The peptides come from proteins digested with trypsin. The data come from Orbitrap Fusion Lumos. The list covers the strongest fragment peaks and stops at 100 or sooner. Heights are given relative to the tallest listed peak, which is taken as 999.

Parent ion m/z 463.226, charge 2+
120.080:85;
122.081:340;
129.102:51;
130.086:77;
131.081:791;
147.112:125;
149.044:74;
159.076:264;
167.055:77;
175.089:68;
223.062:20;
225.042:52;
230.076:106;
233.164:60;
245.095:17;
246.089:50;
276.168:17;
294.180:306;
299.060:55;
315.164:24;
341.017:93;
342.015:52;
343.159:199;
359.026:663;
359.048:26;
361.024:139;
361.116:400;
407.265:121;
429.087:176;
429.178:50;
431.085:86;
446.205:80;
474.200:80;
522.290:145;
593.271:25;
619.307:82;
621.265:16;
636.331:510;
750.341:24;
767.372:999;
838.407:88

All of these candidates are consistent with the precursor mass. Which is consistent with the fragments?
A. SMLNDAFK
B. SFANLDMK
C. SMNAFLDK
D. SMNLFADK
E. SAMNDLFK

E, SAMNDLFK.

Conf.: 99%
Fragment matches:
120.080	Imm-F
129.102	y1-H2O+
130.086	y1-NH3+
131.081	a2+
147.112	y1+
159.076	b2+
230.076	ND internal
246.089	MN internal
276.168	y2-H2O+
294.180	y2+
343.159	NDL internal
361.116	MND internal
407.265	y3+
474.200	MNDL internal
522.290	y4+
619.307	y5-NH3+
636.331	y5+
750.341	y6-NH3+
767.372	y6+
838.407	y7+